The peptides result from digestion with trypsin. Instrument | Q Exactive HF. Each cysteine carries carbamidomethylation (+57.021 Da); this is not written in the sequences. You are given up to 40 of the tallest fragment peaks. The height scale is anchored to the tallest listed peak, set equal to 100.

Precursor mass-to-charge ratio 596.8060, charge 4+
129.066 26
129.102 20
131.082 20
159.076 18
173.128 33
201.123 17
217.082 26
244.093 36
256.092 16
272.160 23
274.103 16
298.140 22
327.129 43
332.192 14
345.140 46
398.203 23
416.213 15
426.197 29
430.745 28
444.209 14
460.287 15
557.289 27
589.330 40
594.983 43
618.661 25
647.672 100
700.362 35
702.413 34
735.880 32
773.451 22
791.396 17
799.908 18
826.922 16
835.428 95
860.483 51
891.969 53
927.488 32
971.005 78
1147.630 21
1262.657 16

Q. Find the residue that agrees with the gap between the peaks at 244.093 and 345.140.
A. A gap of 101.047 fits threonine (T), residue mass 101.048.

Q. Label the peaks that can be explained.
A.
y2++ +NK	131.082
y3 +A	332.192
y4 +K	460.287
y5 +E	589.330
y6 +I	702.413
y7 +A	773.451
y8 +S	860.483
y8++	430.745
y11 +TSV	1147.630
y12 +N(deam)	1262.657
y13++ +H	700.362
y14++ +A	735.880
y15++ +Q	799.908
y16++ +A	835.428
y16+++	557.289
y17++ +I	891.969
y17+++	594.983
y18++ +A	927.488
y18+++	618.661
y19++ +S	971.005
y19+++	647.672
b2 +AG	129.066
b3 +D	244.093
b4 +T	345.140
b5 +V	444.209
y1-H2O	129.102
y15-NH3++	791.396
y16-NH3++	826.922
b4-H2O	327.129
b5-H2O	426.197
a5	416.213
int. SA	159.076
int. TV-CO	173.128
int. TV	201.123
int. DT	217.082
int. GDT-H2O	256.092
int. SAI	272.160
int. GDT	274.103

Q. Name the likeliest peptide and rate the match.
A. AGDTVSAIAQAHN(deam)TSVSAIEKANK
Confidence: almost certain, 98%